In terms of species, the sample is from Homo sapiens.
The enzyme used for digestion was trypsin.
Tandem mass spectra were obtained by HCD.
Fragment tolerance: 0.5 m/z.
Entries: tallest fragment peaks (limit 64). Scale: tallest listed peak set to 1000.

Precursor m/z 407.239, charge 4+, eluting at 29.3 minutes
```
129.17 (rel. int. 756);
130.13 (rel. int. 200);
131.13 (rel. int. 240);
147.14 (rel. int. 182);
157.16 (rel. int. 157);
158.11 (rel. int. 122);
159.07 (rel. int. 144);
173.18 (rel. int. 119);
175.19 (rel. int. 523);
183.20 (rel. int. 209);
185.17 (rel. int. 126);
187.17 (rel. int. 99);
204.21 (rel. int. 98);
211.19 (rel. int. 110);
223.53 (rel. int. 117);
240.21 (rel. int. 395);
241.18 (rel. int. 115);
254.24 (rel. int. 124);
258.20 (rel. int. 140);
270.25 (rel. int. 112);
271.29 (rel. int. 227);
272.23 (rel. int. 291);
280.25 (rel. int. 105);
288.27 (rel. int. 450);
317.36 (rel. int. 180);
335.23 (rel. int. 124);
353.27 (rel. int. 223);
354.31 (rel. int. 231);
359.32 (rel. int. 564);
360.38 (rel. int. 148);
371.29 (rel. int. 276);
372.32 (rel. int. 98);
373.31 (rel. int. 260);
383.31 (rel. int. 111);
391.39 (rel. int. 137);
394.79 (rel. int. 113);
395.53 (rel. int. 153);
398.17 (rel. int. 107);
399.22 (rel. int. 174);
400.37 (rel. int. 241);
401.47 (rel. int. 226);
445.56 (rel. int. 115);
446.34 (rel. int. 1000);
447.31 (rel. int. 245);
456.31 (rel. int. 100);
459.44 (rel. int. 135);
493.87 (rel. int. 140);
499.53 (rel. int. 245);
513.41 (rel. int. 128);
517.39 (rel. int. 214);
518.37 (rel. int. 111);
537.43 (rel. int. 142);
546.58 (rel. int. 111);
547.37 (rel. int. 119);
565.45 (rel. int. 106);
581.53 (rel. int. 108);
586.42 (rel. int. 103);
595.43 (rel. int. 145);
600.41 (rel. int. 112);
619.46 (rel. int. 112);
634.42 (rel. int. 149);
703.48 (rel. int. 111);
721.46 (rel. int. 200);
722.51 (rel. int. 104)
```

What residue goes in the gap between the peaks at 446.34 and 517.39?
The spacing comes out at 71.05. That corresponds to alanine (A), residue mass 71.04.

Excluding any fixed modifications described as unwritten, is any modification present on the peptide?
No modification to report.

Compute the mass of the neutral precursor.
Neutral mass = 4 × (m/z − 1.00728) = 1624.927 Da.

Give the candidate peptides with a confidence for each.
{"EKLPRPLTSSASAIR": "99%"}

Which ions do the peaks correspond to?
157.16	y_1-H2O
175.19	y_1
240.21	b_2-H2O
258.20	b_2
270.25	y_2-H2O
288.27	y_2
353.27	b_3-H2O
354.31	b_3-NH3
359.32	y_3
360.38	y_3 13C
371.29	b_3
372.32	b_3 13C
446.34	y_4
447.31	y_4 13C
517.39	y_5
586.42	y_6-H2O
634.42	b_12^2
703.48	b_6-H2O
721.46	b_6
722.51	b_6 13C

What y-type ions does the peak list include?
y1, y2, y3, y4 and y5.